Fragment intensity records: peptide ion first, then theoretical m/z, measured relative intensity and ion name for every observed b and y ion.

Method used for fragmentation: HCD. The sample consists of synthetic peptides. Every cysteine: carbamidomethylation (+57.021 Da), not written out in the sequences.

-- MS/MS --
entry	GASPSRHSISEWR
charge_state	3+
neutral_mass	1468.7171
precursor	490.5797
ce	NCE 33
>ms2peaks
627.821 Th, 100 <y10^2+>
671.337 Th, 64 <y11^2+>
577.273 Th, 36 <y4>
361.198 Th, 32 <y2>
129.066 Th, 19 <b2>
579.294 Th, 18 <y9^2+>
777.389 Th, 10 <y6>
690.357 Th, 9 <y5>
175.119 Th, 8 <y1>
216.098 Th, 8 <b3>
390.691 Th, 5 <b8^2+>
914.448 Th, 5 <y7>
490.241 Th, 5 <y3>
693.343 Th, 3 <b7>
347.175 Th, 3 <b7^2+>
535.778 Th, 2 <y8^2+>
556.284 Th, 2 <b6>
780.375 Th, 1 <b8>
457.728 Th, 1 <y7^2+>
706.855 Th, 1 <y12^2+>
447.233 Th, 1 <b9^2+>
555.270 Th, 1 <b11^2+>
648.310 Th, 1 <b12^2+>
345.682 Th, 1 <y5^2+>
490.749 Th, 1 <b10^2+>

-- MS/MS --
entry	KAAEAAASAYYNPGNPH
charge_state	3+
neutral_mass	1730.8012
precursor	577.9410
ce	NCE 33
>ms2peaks
521.247 Th, 100 <y5>
253.130 Th, 67 <y2>
771.400 Th, 50 <b9>
934.463 Th, 35 <b10>
261.127 Th, 26 <y5^2+>
635.290 Th, 21 <y6>
156.077 Th, 20 <y1>
424.194 Th, 16 <y4>
613.330 Th, 14 <b7>
700.362 Th, 14 <b8>
542.293 Th, 13 <b6>
798.353 Th, 10 <y7>
471.256 Th, 8 <b5>
367.172 Th, 6 <y3>
1097.526 Th, 5 <b11>
961.416 Th, 3 <y8>
400.219 Th, 3 <b4>
386.203 Th, 2 <b9^2+>
350.685 Th, 2 <b8^2+>
271.650 Th, 2 <b6^2+>
271.176 Th, 2 <b3>
318.148 Th, 2 <y6^2+>
307.169 Th, 1 <b7^2+>
200.139 Th, 1 <b2>
1211.569 Th, 1 <b12>
1032.453 Th, 1 <y9>

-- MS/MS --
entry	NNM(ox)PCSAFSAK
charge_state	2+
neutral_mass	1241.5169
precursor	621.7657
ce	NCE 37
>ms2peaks
867.403 Th, 100 <y8>
229.093 Th, 69 <b2>
147.113 Th, 42 <y1>
610.320 Th, 33 <y6>
770.350 Th, 31 <y7>
305.182 Th, 28 <y3>
452.250 Th, 27 <y4>
376.129 Th, 23 <b3>
218.150 Th, 22 <y2>
434.205 Th, 18 <y8^2+>
523.287 Th, 12 <y5>
1014.438 Th, 3 <y9>
507.723 Th, 3 <y9^2+>

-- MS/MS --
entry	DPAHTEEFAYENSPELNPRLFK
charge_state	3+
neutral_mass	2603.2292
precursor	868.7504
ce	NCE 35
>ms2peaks
1113.641 Th, 100 <y9>
660.419 Th, 64 <y5>
998.421 Th, 64 <b9>
774.462 Th, 44 <y6>
887.546 Th, 42 <y7>
557.324 Th, 41 <y9^2+>
927.384 Th, 31 <b8>
780.316 Th, 29 <b7>
1016.589 Th, 29 <y8>
147.113 Th, 24 <y1>
421.183 Th, 22 <b4>
1200.674 Th, 17 <y10>
1314.716 Th, 15 <y11>
1161.485 Th, 14 <b10>
213.087 Th, 12 <b2>
522.231 Th, 12 <b5>
499.714 Th, 11 <b9^2+>
651.273 Th, 11 <b6>
464.196 Th, 10 <b8^2+>
294.181 Th, 10 <y2>
1290.527 Th, 9 <b11>
600.840 Th, 9 <y10^2+>
284.124 Th, 5 <b3>
407.265 Th, 5 <y3>
746.305 Th, 4 <b13^2+>
444.277 Th, 4 <y7^2+>
1443.759 Th, 4 <y12>
803.915 Th, 4 <y13^2+>
330.713 Th, 3 <y5^2+>
204.136 Th, 3 <y3^2+>

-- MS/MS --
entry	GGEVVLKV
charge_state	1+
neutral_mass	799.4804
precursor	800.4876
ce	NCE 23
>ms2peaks
555.314 Th, 100 <b6>
442.230 Th, 74 <b5>
359.265 Th, 35 <y3>
343.161 Th, 29 <b4>
246.181 Th, 23 <y2>
683.409 Th, 18 <b7>
458.334 Th, 17 <y4>
557.402 Th, 8 <y5>
244.093 Th, 4 <b3>
686.445 Th, 1 <y6>

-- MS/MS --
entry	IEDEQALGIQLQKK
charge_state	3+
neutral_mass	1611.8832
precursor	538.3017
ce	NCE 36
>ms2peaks
814.515 Th, 100 <y7>
927.599 Th, 46 <y8>
998.636 Th, 32 <y9>
516.350 Th, 31 <y4>
644.409 Th, 31 <y5>
243.134 Th, 27 <b2>
275.208 Th, 24 <y2>
403.266 Th, 20 <y3>
757.493 Th, 15 <y6>
147.113 Th, 13 <y1>
628.372 Th, 10 <y11^2+>
358.161 Th, 9 <b3>
685.886 Th, 8 <y12^2+>
615.262 Th, 7 <b5>
464.303 Th, 7 <y8^2+>
499.821 Th, 7 <y9^2+>
407.761 Th, 6 <y7^2+>
750.407 Th, 6 <y13^2+>
487.203 Th, 5 <b4>
563.851 Th, 4 <y10^2+>
1126.694 Th, 4 <y10>
856.405 Th, 3 <b8>
379.250 Th, 2 <y6^2+>

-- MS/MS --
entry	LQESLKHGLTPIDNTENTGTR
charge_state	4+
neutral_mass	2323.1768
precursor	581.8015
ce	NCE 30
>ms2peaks
548.279 Th, 100 <y5>
773.915 Th, 42 <b14^2+>
677.321 Th, 40 <y6>
242.150 Th, 35 <b2>
716.893 Th, 34 <b13^2+>
434.236 Th, 29 <y4>
333.188 Th, 29 <y3>
554.311 Th, 21 <b10^2+>
175.119 Th, 21 <y1>
824.439 Th, 15 <b15^2+>
516.279 Th, 13 <b14^3+>
659.380 Th, 10 <b12^2+>
1107.616 Th, 8 <b10>
549.962 Th, 8 <b15^3+>
402.228 Th, 8 <b11^3+>
478.265 Th, 8 <b13^3+>
560.765 Th, 8 <y10^2+>
371.193 Th, 6 <b3>
609.291 Th, 6 <y11^2+>
503.788 Th, 5 <b9^2+>
389.688 Th, 4 <y7^2+>
458.225 Th, 4 <b4>

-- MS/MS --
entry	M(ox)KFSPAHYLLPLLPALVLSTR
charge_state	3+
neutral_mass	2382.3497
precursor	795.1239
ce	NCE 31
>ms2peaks
856.525 Th, 100 <y8>
1179.746 Th, 53 <y11>
546.271 Th, 32 <b9^2+>
489.729 Th, 30 <b8^2+>
602.813 Th, 27 <b10^2+>
408.197 Th, 22 <b7^2+>
428.766 Th, 20 <y8^2+>
707.881 Th, 17 <b12^2+>
651.339 Th, 16 <b11^2+>
1204.618 Th, 14 <b10>
969.609 Th, 10 <y9>
764.423 Th, 10 <b13^2+>
759.472 Th, 9 <y7>
1292.830 Th, 8 <y12>
575.351 Th, 7 <y5>
688.435 Th, 7 <y6>
815.387 Th, 5 <b7>
678.328 Th, 5 <b6>
276.138 Th, 4 <b2>
1091.534 Th, 4 <b9>
590.377 Th, 4 <y11^2+>
476.283 Th, 4 <y4>
1527.839 Th, 4 <b13>
485.308 Th, 4 <y9^2+>
1405.914 Th, 4 <y13>
175.119 Th, 3 <y1>
1082.693 Th, 3 <y10>
1414.755 Th, 3 <b12>
363.199 Th, 3 <y3>
978.450 Th, 2 <b8>
423.206 Th, 2 <b3>
510.238 Th, 2 <b4>

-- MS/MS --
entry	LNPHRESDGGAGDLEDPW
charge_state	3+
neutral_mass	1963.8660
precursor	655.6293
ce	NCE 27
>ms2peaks
302.150 Th, 100 <y2>
832.369 Th, 88 <b16^2+>
653.792 Th, 28 <b13^2+>
774.856 Th, 19 <b15^2+>
710.334 Th, 15 <b14^2+>
417.177 Th, 13 <y3>
205.097 Th, 8 <y1>
228.134 Th, 7 <b2>
949.449 Th, 5 <b8>
880.895 Th, 4 <b17^2+>
567.768 Th, 4 <b11^2+>
596.279 Th, 4 <b12^2+>
325.187 Th, 2 <b3>
1134.529 Th, 1 <b11>
618.347 Th, 1 <b5>
1063.492 Th, 1 <b10>

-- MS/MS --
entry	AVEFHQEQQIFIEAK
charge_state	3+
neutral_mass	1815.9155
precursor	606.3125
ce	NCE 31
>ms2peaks
607.345 Th, 100 <y5>
171.113 Th, 47 <b2>
720.429 Th, 42 <y6>
147.113 Th, 34 <y1>
823.912 Th, 34 <y13^2+>
218.150 Th, 30 <y2>
969.442 Th, 25 <b8>
460.277 Th, 24 <y4>
685.857 Th, 24 <y11^2+>
347.193 Th, 20 <y3>
1097.501 Th, 18 <b9>
759.391 Th, 17 <y12^2+>
841.384 Th, 10 <b7>
848.488 Th, 9 <y7>
549.254 Th, 8 <b9^2+>

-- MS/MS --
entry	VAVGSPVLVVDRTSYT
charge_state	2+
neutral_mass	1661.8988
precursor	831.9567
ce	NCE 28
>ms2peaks
1249.679 Th, 100 <y11>
171.113 Th, 73 <b2>
841.405 Th, 44 <y7>
1393.732 Th, 38 <y13>
940.473 Th, 37 <y8>
1053.557 Th, 34 <y9>
625.343 Th, 31 <y11^2+>
414.235 Th, 26 <b5>
270.181 Th, 19 <b3>
742.337 Th, 18 <y6>
283.129 Th, 15 <y2>
627.310 Th, 13 <y5>
1336.711 Th, 13 <y12>
327.203 Th, 12 <b4>
1152.626 Th, 9 <y10>
723.440 Th, 8 <b8>
1492.801 Th, 8 <y14>
746.904 Th, 7 <y14^2+>
610.356 Th, 7 <b7>
511.287 Th, 7 <b6>
822.508 Th, 5 <b9>
1380.785 Th, 3 <b14>
668.859 Th, 3 <y12^2+>
120.066 Th, 3 <y1>
690.896 Th, 2 <b14^2+>
782.422 Th, 2 <y15^2+>
1293.753 Th, 2 <b13>
1192.705 Th, 2 <b12>
471.209 Th, 1 <y4>
772.428 Th, 1 <b15^2+>
1563.838 Th, 1 <y15>
370.161 Th, 1 <y3>
697.370 Th, 1 <y13^2+>
921.577 Th, 1 <b10>
647.380 Th, 1 <b13^2+>
1543.848 Th, 1 <b15>